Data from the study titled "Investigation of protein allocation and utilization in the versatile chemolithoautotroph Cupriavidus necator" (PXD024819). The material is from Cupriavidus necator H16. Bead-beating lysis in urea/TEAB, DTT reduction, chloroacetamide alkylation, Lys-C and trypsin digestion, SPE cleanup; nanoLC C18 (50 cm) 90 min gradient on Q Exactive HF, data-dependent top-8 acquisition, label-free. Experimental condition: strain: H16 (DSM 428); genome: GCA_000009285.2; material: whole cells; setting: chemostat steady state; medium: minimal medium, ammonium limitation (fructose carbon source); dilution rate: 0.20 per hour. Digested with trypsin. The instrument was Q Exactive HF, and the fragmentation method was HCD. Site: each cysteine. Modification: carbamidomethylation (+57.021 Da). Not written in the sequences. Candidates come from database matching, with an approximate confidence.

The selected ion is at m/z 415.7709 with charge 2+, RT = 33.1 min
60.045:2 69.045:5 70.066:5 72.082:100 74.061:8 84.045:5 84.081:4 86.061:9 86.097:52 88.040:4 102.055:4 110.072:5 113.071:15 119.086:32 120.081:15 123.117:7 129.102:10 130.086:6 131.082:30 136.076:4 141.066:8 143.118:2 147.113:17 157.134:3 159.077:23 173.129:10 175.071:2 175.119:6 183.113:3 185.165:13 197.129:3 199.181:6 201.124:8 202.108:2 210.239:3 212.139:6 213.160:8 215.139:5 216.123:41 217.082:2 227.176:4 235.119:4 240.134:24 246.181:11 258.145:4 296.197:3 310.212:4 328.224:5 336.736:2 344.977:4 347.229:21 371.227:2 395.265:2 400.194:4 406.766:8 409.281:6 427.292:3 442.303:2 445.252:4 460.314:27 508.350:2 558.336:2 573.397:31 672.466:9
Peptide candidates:
1. GTVLITVK: 99%
Formula: C38H71N9O11 | Intensity explained: 69% | Backbone bonds with an ion: 6 of 7 | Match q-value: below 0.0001 | Protein's organism: Cupriavidus necator | Observed mass: 829.527 Da
Ions assigned:
72.082 → imm(V)
86.097 → imm(L/I)
573.397 → y5
131.082 → a2
460.314 → y4
240.134 → b3-H2O
159.077 → b2
347.229 → y3
147.113 → y1
185.165 → int VL-CO
246.181 → y2
173.129 → int TV-CO
129.102 → y1-H2O
672.466 → y6
201.124 → int TV
213.160 → int VL
141.066 → b2-H2O
74.061 → imm(T)
406.766 → p-H2O++
199.181 → int LI-CO
130.086 → y1-NH3
215.139 → int IT
328.224 → y6-NH3++
84.081 → imm(K-NH3)
227.176 → int LI
258.145 → b3
427.292 → int TVLI
197.129 → int IT-H2O
183.113 → int TV-H2O
336.736 → y6++
442.303 → y4-H2O
371.227 → b4